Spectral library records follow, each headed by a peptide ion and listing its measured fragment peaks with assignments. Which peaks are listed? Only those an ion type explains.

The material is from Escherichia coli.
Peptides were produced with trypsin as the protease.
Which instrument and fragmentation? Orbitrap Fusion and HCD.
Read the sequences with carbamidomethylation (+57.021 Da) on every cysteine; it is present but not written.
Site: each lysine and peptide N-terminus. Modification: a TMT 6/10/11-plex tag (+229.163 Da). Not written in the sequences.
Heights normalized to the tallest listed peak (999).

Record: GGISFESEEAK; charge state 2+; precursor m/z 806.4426
259.20   126 <a1>
287.20   319 <b1>
316.22   172 <a2>
344.22   808 <b2>
376.28   960 <y1>
429.31   930 <a3>
447.32   999 <y2>
457.30   883 <b3>
516.34   139 <a4>
526.32   108 <b4-H2O>
544.34   776 <b4>
558.35   90 <y3-H2O>
576.36   567 <y3>
663.41   337 <a5>
673.39   113 <b5-H2O>
691.40   396 <b5>
705.40   294 <y4>
774.43   184 <y5-H2O>
792.44   894 <y5>
797.44   750 <precursor-H2O²⁺>
820.45   896 <b6>
879.48   86 <a7>
889.47   80 <b7-H2O>
903.47   121 <y6-H2O>
907.48   370 <b7>
921.48   441 <y6>
1008.52   232 <a8>
1018.51   98 <b8-H2O>
1036.52   664 <b8>
1068.55   414 <y7>
1137.57   366 <y8-H2O>
1147.55   76 <b9-H2O>
1155.58   758 <y8>
1165.56   883 <b9>
1208.60   100 <a10>
1236.60   431 <b10>
1268.66   88 <y9>
1325.68   180 <y10>
Estimated confidence: 0.99

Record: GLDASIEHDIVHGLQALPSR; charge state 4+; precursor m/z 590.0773
110.07   518 <imm. H>
175.12   130 <y1>
195.09   64 <int(HG)>
249.10   43 <int(EH-H2O)>
253.09   140 <int(HD)>
267.11   60 <int(EH)>
299.17   58 <int(GLQ)>
327.19   84 <y6-H2O²⁺>
330.17   61 <int(SIE)>
342.18   204 <y3-NH3>
359.20   435 <y3>
364.13   55 <int(EHD-H2O)>
366.18   83 <int(HDI)>
382.14   99 <int(EHD)>
400.28   52 <b2>
465.25   72 <int(HDIV)>
472.29   185 <y4>
481.60   46 <y13³⁺>
489.78   130 <y9²⁺>
495.22   55 <int(IEHD)>
506.27   165 <b12³⁺>
515.31   411 <b3>
525.28   294 <b13³⁺>
526.79   113 <b8²⁺>
543.33   434 <y5>
562.98   44 <b14³⁺>
575.29   64 <b9-H2O²⁺>
584.30   999 <b9²⁺>
586.35   261 <b4>
605.66   95 <b15³⁺>
640.84   504 <b10²⁺>
645.38   84 <a5>
653.37   105 <y12²⁺>
654.36   124 <y6-NH3>
655.37   208 <b5-H2O>
671.38   411 <y6>
673.38   601 <b5>
681.37   42 <b11-H2O²⁺>
690.38   429 <b11²⁺>
721.90   107 <y13²⁺>
758.47   52 <a6>
758.91   43 <b12²⁺>
784.47   120 <y7>
786.46   158 <b6>
787.42   118 <b13²⁺>
824.46   38 <y8-NH3>
841.49   396 <y8>
843.96   43 <b14²⁺>
915.50   255 <b7>
978.55   217 <y9>
1077.62   92 <y10>
1167.59   40 <b9>
1190.70   41 <y11>
1305.73   37 <y12>
Estimated confidence: 0.99

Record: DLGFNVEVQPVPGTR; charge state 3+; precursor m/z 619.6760
120.08   195 <imm. F>
169.13   99 <int(PV-CO)>
175.12   74 <y1>
197.13   51 <int(PV)>
201.12   60 <int(VE-CO)>
211.11   46 <int(VE-H2O)>
215.62   69 <y4²⁺>
228.13   70 <int(VQ)>
229.12   64 <int(VE)>
256.13   29 <int(PGT)>
262.12   48 <int(FN)>
325.19   34 <int(VQP)>
345.20   80 <b1>
368.71   100 <y7-H2O²⁺>
413.21   274 <y4-NH3>
430.24   445 <y4>
458.29   77 <b2>
515.31   405 <b3>
529.31   59 <y5>
626.36   999 <y6>
634.38   68 <a4>
662.38   377 <b4>
736.41   61 <y7-H2O>
737.39   105 <y7-NH3>
748.42   88 <a5>
754.42   218 <y7>
776.42   952 <b5>
847.49   64 <a6>
853.49   204 <y8>
875.49   220 <b6>
964.52   33 <y9-H2O>
976.53   54 <a7>
982.53   115 <y9>
987.50   28 <b7-NH3>
1004.53   470 <b7>
1103.60   59 <b8>
Estimated confidence: 0.99

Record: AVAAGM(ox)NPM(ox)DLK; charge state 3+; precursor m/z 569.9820
273.22   62 <a1>
301.21   164 <b1>
372.29   78 <a2>
376.22   111 <y4²⁺>
376.28   999 <y1>
392.74   256 <y5-CH4SO²⁺>
400.28   265 <b2>
415.74   108 <y5-H2O²⁺>
424.74   691 <y5²⁺>
443.32   47 <a3>
471.32   394 <b3>
489.37   506 <y2>
514.36   48 <a4>
542.36   322 <b4>
599.38   842 <b5>
604.39   696 <y3>
682.41   147 <b6-CH4SO>
687.43   226 <y4-CH4SO>
746.41   207 <b6>
751.43   214 <y4>
784.48   284 <y5-CH4SO>
796.46   244 <b7-CH4SO>
832.46   63 <a7>
848.48   126 <y5>
860.45   240 <b7>
Estimated confidence: 0.99

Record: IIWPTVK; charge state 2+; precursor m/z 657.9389
159.09   36 <imm. W>
315.26   343 <a1>
343.26   720 <b1>
376.28   449 <y1>
428.35   65 <a2>
456.34   703 <b2>
475.35   133 <y2>
576.40   107 <y3>
614.43   114 <a3>
642.42   372 <b3>
655.44   29 <y4-H2O>
673.45   999 <y4>
840.52   34 <b5>
842.50   30 <y5-NH3>
859.53   459 <y5>
911.60   27 <a6>
939.59   43 <b6>
972.61   238 <y6>
Estimated confidence: 0.99